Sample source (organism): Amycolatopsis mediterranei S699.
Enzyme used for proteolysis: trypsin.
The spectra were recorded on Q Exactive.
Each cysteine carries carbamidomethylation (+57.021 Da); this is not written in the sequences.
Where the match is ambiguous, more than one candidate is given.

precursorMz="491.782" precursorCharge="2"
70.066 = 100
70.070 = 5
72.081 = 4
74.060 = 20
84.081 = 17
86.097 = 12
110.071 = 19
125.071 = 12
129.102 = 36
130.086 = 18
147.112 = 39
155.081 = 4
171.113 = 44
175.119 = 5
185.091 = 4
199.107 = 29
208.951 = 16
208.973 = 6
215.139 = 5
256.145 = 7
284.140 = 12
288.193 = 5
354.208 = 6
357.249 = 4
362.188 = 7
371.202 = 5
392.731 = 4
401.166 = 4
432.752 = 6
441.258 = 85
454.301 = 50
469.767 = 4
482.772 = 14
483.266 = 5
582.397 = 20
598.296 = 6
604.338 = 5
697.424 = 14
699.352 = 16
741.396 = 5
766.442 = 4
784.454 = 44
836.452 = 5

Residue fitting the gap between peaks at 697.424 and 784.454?
Peak-to-peak difference 87.030; matches serine (S), residue mass 87.032.

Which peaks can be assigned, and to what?
m/z 147.112: y1+ +K
m/z 357.249: y3+ +PI
m/z 454.301: y4+ +P
m/z 582.397: y5+ +K
m/z 697.424: y6+ +D
m/z 784.454: y7+ +S
m/z 392.731: y7++
m/z 441.258: y8++ +P
m/z 199.107: b2+ +TP
m/z 401.166: b4+ +SD
m/z 362.188: b7++ +KPP
m/z 836.452: b8+ +I
m/z 129.102: y1-H2O+
m/z 130.086: y1-NH3+
m/z 766.442: y7-H2O+
m/z 74.060: a1+
m/z 171.113: a2+
m/z 482.772: parent-H2O++
m/z 483.266: parent-NH3++
m/z 185.091: internal PS
m/z 70.066: immonium P
m/z 84.081: immonium K-NH3
m/z 86.097: immonium L/I

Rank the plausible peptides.
TPSDKPPIK 99%

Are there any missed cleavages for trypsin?
The peptide contains none.

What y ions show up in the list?
y1, y3, y4, y5, y6, y7 and y8.